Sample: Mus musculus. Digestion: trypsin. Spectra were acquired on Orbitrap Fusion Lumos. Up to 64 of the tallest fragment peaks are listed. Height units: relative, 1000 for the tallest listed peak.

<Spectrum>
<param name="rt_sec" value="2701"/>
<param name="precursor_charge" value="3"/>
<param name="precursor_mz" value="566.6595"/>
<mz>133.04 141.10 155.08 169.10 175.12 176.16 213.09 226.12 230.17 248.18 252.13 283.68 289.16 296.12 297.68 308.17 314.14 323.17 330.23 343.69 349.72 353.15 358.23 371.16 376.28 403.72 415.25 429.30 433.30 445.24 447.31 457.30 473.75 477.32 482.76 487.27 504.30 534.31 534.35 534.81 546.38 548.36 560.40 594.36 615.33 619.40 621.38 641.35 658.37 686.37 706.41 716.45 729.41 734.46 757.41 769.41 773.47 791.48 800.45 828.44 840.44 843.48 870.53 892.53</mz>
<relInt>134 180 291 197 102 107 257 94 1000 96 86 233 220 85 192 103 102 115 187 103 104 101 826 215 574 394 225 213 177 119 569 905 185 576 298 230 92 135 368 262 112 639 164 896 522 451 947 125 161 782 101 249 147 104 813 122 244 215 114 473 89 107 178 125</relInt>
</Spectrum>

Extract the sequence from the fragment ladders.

The neutral mass calculated from the precursor m/z 566.6595 and charge 3+ is 1696.957 Da.

y series, reading in from the C-terminus, initial value water plus a proton (19.018):
y1 376.28: +357.26 = K(+229.16)
y2 477.32: +101.04 = T
y3 548.36: +71.04 = A
y4 619.40: +71.04 = A
y5 716.45: +97.05 = P
y6 773.47: +57.02 = G
y7 870.53: +97.06 = P
Delta mass, final y ion to intact peptide (MH+): 827.43 = a gap that this step does not resolve

b series, reading in from the N-terminus, initial value a proton (1.007):
b1 358.23: +357.22 = Q with the terminal +229.16
b2 487.27: +129.04 = E
b3 615.33: +128.06 = Q
b4 686.37: +71.04 = A
b5 757.41: +71.04 = A
b6 828.44: +71.03 = A

Peptide: (tmt)-QEQAAAPGPAATK(tmt) | calculated mass: 1696.951 Da.

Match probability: 99%
Marked peaks: int(APG) = 226.12; cleaved tag = 230.17; int(PGP) = 252.13; int(APGP) = 323.17; a1 = 330.23; y5-H2O++ = 349.72; b1 = 358.23; y1 = 376.28; y2 = 477.32; b2 = 487.27; y3 = 548.36; b3 = 615.33; y4 = 619.40; a4 = 658.37; b4 = 686.37; y5 = 716.45; a5 = 729.41; b5 = 757.41; y6 = 773.47; a6 = 800.45; b6 = 828.44; y7 = 870.53